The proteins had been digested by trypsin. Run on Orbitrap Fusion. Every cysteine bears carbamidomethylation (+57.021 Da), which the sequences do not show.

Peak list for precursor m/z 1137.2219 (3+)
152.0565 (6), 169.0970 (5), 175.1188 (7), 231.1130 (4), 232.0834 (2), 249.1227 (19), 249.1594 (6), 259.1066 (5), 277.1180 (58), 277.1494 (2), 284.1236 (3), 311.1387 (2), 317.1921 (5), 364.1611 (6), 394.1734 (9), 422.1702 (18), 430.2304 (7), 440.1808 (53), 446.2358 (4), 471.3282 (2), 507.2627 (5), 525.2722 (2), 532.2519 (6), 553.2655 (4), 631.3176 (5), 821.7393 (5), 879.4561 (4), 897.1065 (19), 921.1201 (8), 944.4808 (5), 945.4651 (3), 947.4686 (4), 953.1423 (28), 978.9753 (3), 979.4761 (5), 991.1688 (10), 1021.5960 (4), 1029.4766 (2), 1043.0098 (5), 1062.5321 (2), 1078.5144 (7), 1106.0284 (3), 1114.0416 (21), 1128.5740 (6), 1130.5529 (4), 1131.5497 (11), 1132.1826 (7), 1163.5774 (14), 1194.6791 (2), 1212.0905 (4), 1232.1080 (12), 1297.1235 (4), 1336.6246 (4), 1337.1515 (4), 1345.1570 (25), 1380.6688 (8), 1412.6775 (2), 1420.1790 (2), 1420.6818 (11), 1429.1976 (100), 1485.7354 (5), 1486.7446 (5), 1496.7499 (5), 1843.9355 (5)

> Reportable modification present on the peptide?
Modifications to report: none.

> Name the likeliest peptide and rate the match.
EFYIPAPEHVAAQSAVNNQGRGEALQGEEAAR
Match probability: 0.99
Close rivals: -

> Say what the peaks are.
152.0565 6 ?
169.0970 5 internal PA
175.1188 7 y1
231.1130 4 ?
232.0834 2 ?
249.1227 19 a2
249.1594 6 ?
259.1066 5 b2-H2O
277.1180 58 b2
277.1494 2 ?
284.1236 3 ?
311.1387 2 internal FY
317.1921 5 y3
364.1611 6 internal PEH
394.1734 9 ?
422.1702 18 b3-H2O
430.2304 7 ?
440.1808 53 b3
446.2358 4 y4
471.3282 2 ?
507.2627 5 ?
525.2722 2 a4
532.2519 6 internal PAPEH
553.2655 4 b4
631.3176 5 internal PAPEHV
821.7393 5 ?
879.4561 4 ?
897.1065 19 ?
921.1201 8 ?
944.4808 5 y9
945.4651 3 ?
947.4686 4 ?
953.1423 28 ?
978.9753 3 y19^2+
979.4761 5 y19^2+ isotope
991.1688 10 ?
1021.5960 4 ?
1029.4766 2 ?
1043.0098 5 y20^2+
1062.5321 2 ?
1078.5144 7 y21^2+
1106.0284 3 ?
1114.0416 21 y22^2+
1128.5740 6 ?
1130.5529 4 y11
1131.5497 11 prec-NH3^3+
1132.1826 7 ?
1163.5774 14 y23^2+
1194.6791 2 ?
1212.0905 4 ?
1232.1080 12 y24^2+
1297.1235 4 ?
1336.6246 4 ?
1337.1515 4 ?
1345.1570 25 y26^2+
1380.6688 8 y27^2+
1412.6775 2 ?
1420.1790 2 y28-H2O^2+
1420.6818 11 y28-NH3^2+
1429.1976 100 y28^2+
1485.7354 5 y29^2+
1486.7446 5 ?
1496.7499 5 ?
1843.9355 5 ?

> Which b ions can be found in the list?
b2, b3 and b4.

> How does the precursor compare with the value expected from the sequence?
The computed m/z is 1137.2222; the error is therefore -0.2 ppm.

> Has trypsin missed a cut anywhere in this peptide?
Number missed: 1, directly after R21.